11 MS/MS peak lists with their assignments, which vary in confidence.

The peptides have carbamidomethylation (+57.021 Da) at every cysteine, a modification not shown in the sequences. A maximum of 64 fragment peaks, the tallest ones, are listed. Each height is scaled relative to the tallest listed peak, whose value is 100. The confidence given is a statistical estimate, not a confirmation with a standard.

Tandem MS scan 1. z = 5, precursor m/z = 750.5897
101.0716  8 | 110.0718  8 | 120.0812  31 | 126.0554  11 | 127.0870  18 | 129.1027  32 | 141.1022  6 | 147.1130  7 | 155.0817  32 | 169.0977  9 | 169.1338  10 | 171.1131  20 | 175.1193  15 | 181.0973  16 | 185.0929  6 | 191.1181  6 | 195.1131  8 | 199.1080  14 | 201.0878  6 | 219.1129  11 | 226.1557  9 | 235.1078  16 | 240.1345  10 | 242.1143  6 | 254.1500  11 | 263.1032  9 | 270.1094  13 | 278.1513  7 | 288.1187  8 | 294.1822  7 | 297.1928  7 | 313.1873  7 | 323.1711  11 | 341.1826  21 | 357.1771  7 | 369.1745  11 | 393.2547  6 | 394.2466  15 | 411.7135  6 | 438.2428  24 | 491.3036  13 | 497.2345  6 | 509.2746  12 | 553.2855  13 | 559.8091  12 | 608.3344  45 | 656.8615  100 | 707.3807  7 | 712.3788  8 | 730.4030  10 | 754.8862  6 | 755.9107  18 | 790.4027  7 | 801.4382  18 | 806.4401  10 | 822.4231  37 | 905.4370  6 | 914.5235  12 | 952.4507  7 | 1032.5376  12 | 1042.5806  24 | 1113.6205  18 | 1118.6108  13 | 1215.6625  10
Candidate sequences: unidentified

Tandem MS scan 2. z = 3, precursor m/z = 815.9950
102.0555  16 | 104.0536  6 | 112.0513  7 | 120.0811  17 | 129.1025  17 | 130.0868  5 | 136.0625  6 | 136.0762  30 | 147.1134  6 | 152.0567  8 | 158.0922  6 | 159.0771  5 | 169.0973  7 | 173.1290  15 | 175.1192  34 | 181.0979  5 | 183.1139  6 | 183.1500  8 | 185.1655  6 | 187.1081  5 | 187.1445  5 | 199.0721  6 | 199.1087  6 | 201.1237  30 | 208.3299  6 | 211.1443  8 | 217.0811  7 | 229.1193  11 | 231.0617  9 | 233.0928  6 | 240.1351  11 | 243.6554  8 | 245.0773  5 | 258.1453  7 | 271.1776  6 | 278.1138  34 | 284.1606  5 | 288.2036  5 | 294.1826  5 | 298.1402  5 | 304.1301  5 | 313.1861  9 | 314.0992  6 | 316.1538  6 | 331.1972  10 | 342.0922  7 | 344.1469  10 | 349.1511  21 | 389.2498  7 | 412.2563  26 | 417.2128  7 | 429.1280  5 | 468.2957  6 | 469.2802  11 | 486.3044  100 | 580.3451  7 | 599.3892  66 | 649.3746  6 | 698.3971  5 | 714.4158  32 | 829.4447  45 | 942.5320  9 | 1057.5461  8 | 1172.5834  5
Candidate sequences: unidentified

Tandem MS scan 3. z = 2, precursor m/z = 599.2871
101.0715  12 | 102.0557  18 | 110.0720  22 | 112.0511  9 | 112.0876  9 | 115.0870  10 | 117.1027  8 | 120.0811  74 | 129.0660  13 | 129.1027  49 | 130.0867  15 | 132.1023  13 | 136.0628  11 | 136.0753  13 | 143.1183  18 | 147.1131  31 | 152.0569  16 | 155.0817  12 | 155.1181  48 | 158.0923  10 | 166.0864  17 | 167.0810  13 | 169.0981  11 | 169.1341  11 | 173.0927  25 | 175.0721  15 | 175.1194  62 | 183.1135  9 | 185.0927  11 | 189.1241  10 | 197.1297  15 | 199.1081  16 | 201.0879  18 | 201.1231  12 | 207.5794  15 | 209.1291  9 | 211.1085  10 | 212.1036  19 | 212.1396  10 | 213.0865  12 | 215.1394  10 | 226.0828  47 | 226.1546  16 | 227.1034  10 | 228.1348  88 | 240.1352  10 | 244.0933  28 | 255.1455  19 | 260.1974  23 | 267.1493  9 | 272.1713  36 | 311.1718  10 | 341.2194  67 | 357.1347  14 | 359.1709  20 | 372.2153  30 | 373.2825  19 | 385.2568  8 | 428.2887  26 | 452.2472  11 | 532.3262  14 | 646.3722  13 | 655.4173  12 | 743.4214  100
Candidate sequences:
1. SSS[+79.9663]IPNFLPR [85%]
2. SS[+79.9663]SIPNFLPR [10%]
Too few site-determining ions to place the modification firmly.
Chemical formula: C50H81N14O18P
Matched intensity: 32%
Bonds covered: 7 of 9
Annotation under the best match: 175.12 [y1] | 272.17 [y2] | 385.26 [y3] | 532.33 [y4] | 646.37 [y5] | 743.42 [y6] | 372.22 [y6++] | 175.07 [b2] | 158.09 [y1-NH3] | 255.15 [y2-NH3] | 244.09 [b3-H3PO4] | 359.17 [internal-PNF] | 112.09 [immonium R-NH3] | 120.08 [immonium F]

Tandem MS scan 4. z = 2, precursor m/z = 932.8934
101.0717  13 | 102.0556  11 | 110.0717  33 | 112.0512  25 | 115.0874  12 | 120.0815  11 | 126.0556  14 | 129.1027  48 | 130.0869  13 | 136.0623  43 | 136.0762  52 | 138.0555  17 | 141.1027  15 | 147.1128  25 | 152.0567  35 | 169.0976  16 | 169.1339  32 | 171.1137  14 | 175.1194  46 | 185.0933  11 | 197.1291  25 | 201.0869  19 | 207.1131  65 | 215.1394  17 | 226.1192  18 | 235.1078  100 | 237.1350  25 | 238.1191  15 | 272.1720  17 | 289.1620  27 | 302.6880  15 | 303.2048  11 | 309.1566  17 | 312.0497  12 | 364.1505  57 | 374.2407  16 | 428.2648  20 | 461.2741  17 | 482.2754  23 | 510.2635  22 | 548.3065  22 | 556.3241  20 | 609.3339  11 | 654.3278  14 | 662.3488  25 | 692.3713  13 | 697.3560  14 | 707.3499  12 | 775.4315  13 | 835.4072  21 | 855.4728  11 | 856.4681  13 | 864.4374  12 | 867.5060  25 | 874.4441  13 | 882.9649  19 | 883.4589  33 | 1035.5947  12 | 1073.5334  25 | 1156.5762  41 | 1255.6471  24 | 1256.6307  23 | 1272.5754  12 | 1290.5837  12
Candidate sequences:
1. YAELS[+79.9663]SDDELNSSAGVK [60%]
2. YAELSS[+79.9663]DDELNSSAGVK [35%]
Too few site-determining ions to place the modification firmly.
Annotation under the best match: 147.11 [y1] | 303.20 [y3] | 374.24 [y4] | 461.27 [y5] | 548.31 [y6] | 662.35 [y7] | 775.43 [y8] | 510.26 [y10++] | 235.11 [b2] | 364.15 [b3] | 129.10 [y1-H2O] | 130.09 [y1-NH3] | 1290.58 [y13-H3PO4] | 207.11 [a2] | 102.06 [immonium E] | 136.08 [immonium Y]

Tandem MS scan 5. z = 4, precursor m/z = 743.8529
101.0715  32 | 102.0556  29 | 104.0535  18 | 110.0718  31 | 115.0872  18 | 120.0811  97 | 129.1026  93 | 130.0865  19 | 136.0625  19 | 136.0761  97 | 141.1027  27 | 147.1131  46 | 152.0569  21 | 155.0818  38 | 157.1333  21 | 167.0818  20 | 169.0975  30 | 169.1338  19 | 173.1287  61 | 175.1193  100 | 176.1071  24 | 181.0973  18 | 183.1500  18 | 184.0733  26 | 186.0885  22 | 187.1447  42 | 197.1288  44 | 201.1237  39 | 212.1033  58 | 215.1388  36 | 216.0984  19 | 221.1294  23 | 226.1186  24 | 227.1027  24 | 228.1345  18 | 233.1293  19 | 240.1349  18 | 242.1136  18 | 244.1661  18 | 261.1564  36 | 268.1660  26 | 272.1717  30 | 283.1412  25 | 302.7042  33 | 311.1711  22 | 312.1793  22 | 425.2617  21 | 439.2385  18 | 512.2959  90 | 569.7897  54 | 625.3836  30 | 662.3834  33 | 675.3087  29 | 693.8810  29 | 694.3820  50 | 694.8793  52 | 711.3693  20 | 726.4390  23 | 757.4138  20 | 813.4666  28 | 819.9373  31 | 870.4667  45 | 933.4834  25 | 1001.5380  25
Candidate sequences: unidentified

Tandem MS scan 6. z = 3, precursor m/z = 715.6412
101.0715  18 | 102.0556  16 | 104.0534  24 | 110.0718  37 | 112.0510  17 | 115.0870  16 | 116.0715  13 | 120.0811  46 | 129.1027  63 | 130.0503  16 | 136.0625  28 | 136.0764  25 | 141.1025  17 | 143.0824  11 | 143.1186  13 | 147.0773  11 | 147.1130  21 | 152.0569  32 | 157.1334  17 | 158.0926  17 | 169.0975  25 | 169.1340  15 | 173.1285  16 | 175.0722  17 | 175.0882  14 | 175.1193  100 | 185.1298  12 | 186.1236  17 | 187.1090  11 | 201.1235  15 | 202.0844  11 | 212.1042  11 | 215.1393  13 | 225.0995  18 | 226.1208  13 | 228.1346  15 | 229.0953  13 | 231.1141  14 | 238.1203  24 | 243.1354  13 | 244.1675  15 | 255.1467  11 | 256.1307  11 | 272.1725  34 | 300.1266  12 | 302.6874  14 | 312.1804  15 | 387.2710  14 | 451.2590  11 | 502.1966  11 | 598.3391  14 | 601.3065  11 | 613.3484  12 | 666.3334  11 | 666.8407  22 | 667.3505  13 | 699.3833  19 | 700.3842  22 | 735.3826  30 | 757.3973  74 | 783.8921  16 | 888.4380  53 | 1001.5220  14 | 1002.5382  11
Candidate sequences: no peptide assigned

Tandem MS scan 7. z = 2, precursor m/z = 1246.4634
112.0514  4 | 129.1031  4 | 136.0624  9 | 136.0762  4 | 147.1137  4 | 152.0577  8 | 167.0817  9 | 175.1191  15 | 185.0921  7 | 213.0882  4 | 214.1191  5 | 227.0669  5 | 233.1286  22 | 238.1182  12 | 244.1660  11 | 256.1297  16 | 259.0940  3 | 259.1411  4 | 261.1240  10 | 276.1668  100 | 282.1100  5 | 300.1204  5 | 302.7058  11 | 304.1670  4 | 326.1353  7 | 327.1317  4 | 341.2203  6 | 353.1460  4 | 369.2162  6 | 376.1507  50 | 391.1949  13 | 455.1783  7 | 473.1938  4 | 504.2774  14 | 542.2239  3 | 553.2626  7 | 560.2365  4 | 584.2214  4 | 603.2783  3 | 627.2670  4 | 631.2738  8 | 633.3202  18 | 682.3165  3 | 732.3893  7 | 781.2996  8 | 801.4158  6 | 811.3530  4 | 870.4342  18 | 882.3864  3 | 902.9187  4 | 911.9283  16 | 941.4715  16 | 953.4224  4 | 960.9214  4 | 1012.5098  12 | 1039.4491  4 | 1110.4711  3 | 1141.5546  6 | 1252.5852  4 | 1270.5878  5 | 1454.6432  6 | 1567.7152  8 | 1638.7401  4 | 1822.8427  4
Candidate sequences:
1. PYDPSALS[+79.9663]DEEAAS[+79.9663]S[+79.9663]VELDTR [98%]
Chemical formula: C94H149N24O49P3
Matched intensity: 59%
Bonds covered: 10 of 20
Annotation: 175.12 [y1] | 276.17 [y2] | 391.19 [y3] | 504.28 [y4] | 633.32 [y5] | 732.39 [y6] | 261.12 [b2] | 376.15 [b3] | 560.24 [b5] | 631.27 [b6] | 259.14 [y2-NH3] | 801.42 [y7-H3PO4] | 1039.45 [y9-H3PO4] | 542.22 [b5-H2O] | 233.13 [a2] | 603.28 [a6] | 167.08 [internal-PS-H2O] | 185.09 [internal-PS] | 213.09 [internal-DP] | 238.12 [internal-PSA-H2O] | 256.13 [internal-PSA] | 259.09 [internal-EE] | 282.11 [internal-DPS-H2O] | 300.12 [internal-DPS] | 369.22 [internal-PSAL] | 136.08 [immonium Y]

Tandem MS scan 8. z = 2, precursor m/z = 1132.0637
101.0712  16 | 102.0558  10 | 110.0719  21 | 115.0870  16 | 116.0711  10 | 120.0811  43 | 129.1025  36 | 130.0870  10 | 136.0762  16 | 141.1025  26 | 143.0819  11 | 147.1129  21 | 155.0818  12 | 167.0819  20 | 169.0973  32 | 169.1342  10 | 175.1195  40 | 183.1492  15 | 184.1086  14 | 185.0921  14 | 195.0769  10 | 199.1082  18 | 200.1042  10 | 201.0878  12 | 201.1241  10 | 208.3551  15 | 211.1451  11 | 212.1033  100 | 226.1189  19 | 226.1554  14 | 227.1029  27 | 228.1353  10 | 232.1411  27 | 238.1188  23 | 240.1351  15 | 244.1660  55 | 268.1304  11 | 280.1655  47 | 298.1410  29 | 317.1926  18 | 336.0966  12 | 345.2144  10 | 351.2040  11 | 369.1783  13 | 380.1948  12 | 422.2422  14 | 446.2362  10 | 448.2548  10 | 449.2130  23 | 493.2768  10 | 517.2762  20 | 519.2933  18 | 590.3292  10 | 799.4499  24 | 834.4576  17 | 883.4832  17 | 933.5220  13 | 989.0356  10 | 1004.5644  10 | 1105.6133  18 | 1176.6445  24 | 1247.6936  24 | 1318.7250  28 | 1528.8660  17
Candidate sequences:
1. TSPNPAS[+79.9663]PLAAATAVTTSLSTPK [98%]
Chemical formula: C94H160N25O37P
Matched intensity: 31%
Bonds covered: 11 of 22
Annotation: 147.11 [y1] | 244.17 [y2] | 345.21 [y3] | 834.46 [y8] | 933.52 [y9] | 1004.56 [y10] | 1105.61 [y11] | 1176.64 [y12] | 1247.69 [y13] | 1318.73 [y14] | 1528.87 [y16] | 129.10 [y1-H2O] | 130.09 [y1-NH3] | 226.16 [y2-H2O] | 799.45 [y17-H3PO4++] | 883.48 [y19-H3PO4++] | 989.04 [y21-H3PO4++] | 268.13 [b3-H2O] | 336.10 [internal-PAS[+79.9663]] | 380.19 [internal-PNPA]

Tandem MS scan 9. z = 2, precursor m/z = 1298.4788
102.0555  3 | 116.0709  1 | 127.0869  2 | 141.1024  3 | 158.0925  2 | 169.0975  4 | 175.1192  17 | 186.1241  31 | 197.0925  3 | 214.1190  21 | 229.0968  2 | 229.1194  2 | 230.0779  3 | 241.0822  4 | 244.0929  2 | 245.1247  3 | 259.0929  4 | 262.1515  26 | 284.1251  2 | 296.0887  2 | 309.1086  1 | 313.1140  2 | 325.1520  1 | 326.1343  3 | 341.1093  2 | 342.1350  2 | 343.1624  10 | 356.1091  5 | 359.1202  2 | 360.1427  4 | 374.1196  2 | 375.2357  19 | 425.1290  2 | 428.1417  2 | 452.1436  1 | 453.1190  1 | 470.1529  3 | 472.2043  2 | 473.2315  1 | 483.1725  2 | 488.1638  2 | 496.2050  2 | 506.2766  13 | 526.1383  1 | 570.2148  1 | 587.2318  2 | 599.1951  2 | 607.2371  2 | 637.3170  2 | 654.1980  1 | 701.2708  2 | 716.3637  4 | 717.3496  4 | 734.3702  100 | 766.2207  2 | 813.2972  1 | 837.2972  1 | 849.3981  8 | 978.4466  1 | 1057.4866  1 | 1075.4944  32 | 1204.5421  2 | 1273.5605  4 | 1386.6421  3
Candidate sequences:
1. NVEEDNES[+79.9663]DLS[+79.9663]EPEDPMMLSR [99%]
Chemical formula: C97H156N26O49P2S2
Matched intensity: 90%
Bonds covered: 15 of 20
Annotation: 175.12 [y1] | 262.15 [y2] | 375.24 [y3] | 506.28 [y4] | 637.32 [y5] | 734.37 [y6] | 849.40 [y7] | 978.45 [y8] | 1075.49 [y9] | 1204.54 [y10] | 214.12 [b2] | 343.16 [b3] | 472.20 [b4] | 587.23 [b5] | 701.27 [b6] | 158.09 [y1-NH3] | 245.12 [y2-NH3] | 716.36 [y6-H2O] | 717.35 [y6-NH3] | 1057.49 [y9-H2O] | 1273.56 [y11-H3PO4] | 1386.64 [y12-H3PO4] | 197.09 [b2-NH3] | 325.15 [b3-H2O] | 326.13 [b3-NH3] | 813.30 [b7-NH3] | 186.12 [a2] | 229.10 [internal-PM] | 229.12 [internal-VE] | 230.08 [internal-DN] | 241.08 [internal-EE-H2O] | 244.09 [internal-NE] | 259.09 [internal-EE] | 341.11 [internal-EDN-H2O] | 342.14 [internal-PED] | 356.11 [internal-EED-H2O] | 359.12 [internal-EDN] | 360.14 [internal-PMM] | 374.12 [internal-EED] | 473.23 [internal-PMML] | 488.16 [internal-EEDN] | 102.06 [immonium E]

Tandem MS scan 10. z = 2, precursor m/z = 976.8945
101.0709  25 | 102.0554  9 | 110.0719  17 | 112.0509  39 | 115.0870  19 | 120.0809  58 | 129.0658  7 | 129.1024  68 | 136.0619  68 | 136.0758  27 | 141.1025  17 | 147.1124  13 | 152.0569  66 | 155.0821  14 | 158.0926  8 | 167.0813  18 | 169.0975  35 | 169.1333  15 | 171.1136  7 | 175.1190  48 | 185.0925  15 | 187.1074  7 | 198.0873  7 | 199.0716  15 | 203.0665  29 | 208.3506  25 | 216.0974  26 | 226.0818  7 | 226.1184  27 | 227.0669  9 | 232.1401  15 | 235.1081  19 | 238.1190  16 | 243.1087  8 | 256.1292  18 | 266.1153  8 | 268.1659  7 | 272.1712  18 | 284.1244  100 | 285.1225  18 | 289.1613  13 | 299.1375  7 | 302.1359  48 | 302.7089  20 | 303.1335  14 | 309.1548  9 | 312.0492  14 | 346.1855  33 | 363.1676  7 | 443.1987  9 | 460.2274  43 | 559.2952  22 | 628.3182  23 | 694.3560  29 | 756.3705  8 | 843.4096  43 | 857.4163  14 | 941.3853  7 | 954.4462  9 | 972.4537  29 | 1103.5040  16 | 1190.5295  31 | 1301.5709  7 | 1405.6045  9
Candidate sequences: no reliable match

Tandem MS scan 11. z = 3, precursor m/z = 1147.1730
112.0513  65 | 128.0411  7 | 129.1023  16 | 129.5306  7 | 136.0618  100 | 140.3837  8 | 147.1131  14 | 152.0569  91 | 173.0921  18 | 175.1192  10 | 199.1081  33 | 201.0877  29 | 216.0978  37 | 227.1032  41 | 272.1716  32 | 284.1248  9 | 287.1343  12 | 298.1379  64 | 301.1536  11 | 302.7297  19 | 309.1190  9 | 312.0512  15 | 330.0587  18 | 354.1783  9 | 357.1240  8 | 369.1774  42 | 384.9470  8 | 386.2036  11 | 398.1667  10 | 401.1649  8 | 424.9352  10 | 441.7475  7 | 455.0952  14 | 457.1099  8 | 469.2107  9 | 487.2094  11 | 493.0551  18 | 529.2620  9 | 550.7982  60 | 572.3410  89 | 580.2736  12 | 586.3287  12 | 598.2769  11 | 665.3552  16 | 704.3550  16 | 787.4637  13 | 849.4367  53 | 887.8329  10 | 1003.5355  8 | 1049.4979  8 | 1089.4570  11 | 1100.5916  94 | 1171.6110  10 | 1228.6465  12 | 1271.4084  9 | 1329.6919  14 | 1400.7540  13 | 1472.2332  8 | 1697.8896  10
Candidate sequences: unidentified

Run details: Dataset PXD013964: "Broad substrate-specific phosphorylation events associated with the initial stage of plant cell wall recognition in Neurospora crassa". Derived from Neurospora crassa. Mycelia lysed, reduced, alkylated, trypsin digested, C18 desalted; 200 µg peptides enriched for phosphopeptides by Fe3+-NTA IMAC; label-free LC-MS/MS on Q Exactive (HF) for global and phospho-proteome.